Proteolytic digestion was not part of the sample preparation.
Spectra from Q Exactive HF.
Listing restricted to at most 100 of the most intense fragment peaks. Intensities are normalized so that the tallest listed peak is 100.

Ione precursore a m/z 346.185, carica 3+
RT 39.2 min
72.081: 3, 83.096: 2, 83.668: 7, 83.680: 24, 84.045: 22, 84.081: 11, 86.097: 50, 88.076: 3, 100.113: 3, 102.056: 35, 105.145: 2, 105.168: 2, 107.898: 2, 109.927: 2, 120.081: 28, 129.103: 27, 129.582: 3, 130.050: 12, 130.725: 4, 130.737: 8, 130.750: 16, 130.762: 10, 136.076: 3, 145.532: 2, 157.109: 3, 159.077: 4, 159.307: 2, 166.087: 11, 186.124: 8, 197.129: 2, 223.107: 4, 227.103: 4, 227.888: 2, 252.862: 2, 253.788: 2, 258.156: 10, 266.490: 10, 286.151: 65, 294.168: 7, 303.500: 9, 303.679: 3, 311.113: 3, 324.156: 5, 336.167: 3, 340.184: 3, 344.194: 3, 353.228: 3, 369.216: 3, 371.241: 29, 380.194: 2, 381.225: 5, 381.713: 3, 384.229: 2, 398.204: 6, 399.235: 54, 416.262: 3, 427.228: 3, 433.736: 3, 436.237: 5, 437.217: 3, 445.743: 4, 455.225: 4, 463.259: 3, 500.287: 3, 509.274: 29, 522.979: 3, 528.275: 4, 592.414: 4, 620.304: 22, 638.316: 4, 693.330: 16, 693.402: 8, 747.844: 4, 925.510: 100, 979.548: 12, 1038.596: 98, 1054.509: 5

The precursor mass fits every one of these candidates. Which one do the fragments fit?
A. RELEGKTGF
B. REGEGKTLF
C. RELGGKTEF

A, peptide RELEGKTGF. Tally of matched b and y ions: 9 for A, 3 for B and 5 for C.

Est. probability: 0.99
Ion assignments: Imm-E-H2O = 84.05, Imm-K-NH3 = 84.08, Imm-L/I = 86.10, Imm-E = 102.06, Imm-F = 120.08, y1 = 166.09, y2 = 223.11, a2 = 258.16, b2 = 286.15, y3 = 324.16, prec-H2O³⁺ = 340.18, int(GKTG) = 344.19, a3 = 371.24, b3-H2O = 381.23, b3 = 399.24, b8-H2O²⁺ = 427.23, b8²⁺ = 436.24, a4 = 500.29, y5 = 509.27, b4 = 528.28, y6-H2O = 620.30, y6 = 638.32